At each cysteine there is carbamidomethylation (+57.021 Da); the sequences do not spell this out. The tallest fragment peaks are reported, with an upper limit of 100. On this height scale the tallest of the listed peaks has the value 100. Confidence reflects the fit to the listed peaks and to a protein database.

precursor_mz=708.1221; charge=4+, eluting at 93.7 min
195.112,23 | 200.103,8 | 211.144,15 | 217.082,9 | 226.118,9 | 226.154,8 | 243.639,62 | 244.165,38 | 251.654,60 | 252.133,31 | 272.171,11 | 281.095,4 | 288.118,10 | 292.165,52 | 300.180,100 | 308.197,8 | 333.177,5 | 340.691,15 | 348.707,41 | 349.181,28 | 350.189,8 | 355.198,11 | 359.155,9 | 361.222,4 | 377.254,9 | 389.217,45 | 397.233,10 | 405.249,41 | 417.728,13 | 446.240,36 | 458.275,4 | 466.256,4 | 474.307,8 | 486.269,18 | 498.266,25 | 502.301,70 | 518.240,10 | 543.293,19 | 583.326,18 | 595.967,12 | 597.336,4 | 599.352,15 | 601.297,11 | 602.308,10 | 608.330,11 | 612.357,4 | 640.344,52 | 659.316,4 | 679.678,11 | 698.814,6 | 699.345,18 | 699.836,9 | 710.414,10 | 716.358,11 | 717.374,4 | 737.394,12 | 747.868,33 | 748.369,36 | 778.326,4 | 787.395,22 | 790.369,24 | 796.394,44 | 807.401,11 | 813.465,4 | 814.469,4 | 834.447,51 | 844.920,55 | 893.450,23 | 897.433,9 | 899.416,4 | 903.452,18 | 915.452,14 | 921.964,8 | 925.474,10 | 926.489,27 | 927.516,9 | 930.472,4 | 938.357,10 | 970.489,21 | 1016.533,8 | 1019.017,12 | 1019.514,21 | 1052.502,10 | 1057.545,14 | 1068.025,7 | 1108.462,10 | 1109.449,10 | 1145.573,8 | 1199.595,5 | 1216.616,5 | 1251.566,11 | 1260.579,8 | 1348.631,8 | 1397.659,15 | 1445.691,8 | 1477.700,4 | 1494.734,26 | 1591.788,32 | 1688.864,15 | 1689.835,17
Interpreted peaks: 211.144 [b2+]; 226.154 [y2-H2O+]; 244.165 [y2+]; 252.133 [PPG internal]; 292.165 [PPP internal]; 308.197 [b3+]; 355.198 [y3-NH3+]; 359.155 [TEQ internal]; 377.254 [a4+]; 389.217 [PPPP internal]; 405.249 [b4+]; 446.240 [PPPPG internal]; 474.307 [a5+]; 486.269 [PPPPP internal]; 502.301 [b5+]; 518.240 [y9-NH3++]; 543.293 [PPPPPG internal]; 583.326 [PPPPPP internal]; 595.967 [y16+++]; 599.352 [b6+]; 602.308 [y5+]; 679.678 [y19+++]; 699.345 [y12++]; 716.358 [y6+]; 747.868 [y13++]; 748.369 [y13++ M+1]; 787.395 [y7+]; 796.394 [y14++]; 844.920 [y15++]; 893.450 [y16++]; 897.433 [y8-H2O+]; 915.452 [y8+]; 921.964 [y17++]; 970.489 [y18++]; 1019.017 [y19++]; 1019.514 [y19++ M+1]; 1052.502 [y9+]; 1199.595 [y10+]; 1397.659 [y12+]; 1477.700 [y13-NH3+]; 1494.734 [y13+]; 1591.788 [y14+]; 1688.864 [y15+]
Peptide call: PIPPPPPPPPGPPPPPTFHQANTEQPK (confident, 99%)
Mods: none
Theoretical neutral mass: 2828.4650 Da
Mass error: -2.0 ppm
Bond coverage: 20 of 26
Species: Macaca mulatta
Stretches of unproven order: P1-I2, P16-T17, T23-Q25, P26-K27

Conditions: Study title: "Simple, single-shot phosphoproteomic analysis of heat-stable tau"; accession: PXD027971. The study covers Macaca mulatta and Rattus norvegicus. The sample: material: dorsolateral prefrontal cortex; time: 15.5 years of age; age group: young; extract: heat-stable fraction, total lysate (unenriched). Digestion: trypsin. Acquired on Q Exactive.